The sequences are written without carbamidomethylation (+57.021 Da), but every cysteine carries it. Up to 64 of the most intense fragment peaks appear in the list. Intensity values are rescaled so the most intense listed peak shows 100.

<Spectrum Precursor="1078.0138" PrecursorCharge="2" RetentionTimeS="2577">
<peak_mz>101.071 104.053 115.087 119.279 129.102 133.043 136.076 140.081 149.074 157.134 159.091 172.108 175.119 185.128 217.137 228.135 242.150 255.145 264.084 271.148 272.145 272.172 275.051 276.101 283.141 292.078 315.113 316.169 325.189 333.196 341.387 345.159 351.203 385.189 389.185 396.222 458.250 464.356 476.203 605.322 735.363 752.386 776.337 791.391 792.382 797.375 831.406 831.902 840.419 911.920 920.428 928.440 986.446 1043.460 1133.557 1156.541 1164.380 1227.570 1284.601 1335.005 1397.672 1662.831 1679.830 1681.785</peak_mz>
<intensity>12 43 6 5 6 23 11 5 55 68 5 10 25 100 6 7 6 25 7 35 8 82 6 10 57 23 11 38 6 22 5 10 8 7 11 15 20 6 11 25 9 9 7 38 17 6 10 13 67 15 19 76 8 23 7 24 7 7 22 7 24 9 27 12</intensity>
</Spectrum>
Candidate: AIMCPGQLQLDHGEFWPR (firm)
Monoisotopic mass: 2154.0139 Da
Precursor error: -0.4 ppm
Matched intensity: 74%
Protein match: C3/C5 convertase (si:ch1073-280e3.1, A0A1S3NRD5)
Order not fixed by the main ion series: A1-I2, P5-Q7, G13-E14
Matched peaks: y1 = 175.119 | y2 = 272.172 | y3 = 458.250 | y4 = 605.322 | y6 = 791.391 | y7 = 928.440 | y8 = 1043.460 | y9 = 1156.541 | y10 = 1284.601 | y11 = 1397.672 | y14 = 1679.830 | y14^2+ = 840.419 | y15^2+ = 920.428 | b2 = 185.128 | b3 = 316.169 | b4 = 476.203 | b11 = 1227.570 | y2-17 = 255.145 | y14-17 = 1662.831 | y14-18^2+ = 831.406 | y14-17^2+ = 831.902 | y15-17^2+ = 911.920 | a2 = 157.134 | int QL = 242.150 | int MC-28 = 264.084 | int PGQ = 283.141 | int MC = 292.078 | int CPG = 315.113 | int PGQL = 396.222 | Q immonium = 101.071 | M immonium = 104.053 | C(cam) immonium = 133.043 | W immonium = 159.091

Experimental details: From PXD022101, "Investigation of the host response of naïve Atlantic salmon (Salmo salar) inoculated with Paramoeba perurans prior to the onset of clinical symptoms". Sample organism: Salmo salar. Sample details: material: blood serum. Protein cleavage by trypsin. The instrument in this experiment was Q Exactive; ions were fragmented by HCD.